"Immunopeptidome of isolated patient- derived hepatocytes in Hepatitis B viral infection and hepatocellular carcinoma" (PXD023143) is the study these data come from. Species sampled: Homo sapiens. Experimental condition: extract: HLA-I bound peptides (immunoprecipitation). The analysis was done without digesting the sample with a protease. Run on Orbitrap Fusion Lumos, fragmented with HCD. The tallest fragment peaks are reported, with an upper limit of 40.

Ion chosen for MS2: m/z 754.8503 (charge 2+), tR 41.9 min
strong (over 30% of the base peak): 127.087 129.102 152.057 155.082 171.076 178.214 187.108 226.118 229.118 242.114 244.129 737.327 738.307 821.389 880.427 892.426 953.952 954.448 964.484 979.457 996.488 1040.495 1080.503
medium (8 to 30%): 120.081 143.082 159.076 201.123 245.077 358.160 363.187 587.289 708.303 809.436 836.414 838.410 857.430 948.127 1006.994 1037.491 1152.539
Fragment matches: 979.457 y9 | 129.102 y1-H2O | 1080.503 y10 | 821.389 y7 | 229.118 b2 | 892.426 y8 | 708.303 y6 | 363.187 y3 | 358.160 b3 | 201.123 a2
Assignment: LDEATSALDTESEK
Match probability: 99%
Mass error: -1.9 ppm | Residues the ladder does not order: L1-D2, D9-E11, S12-K14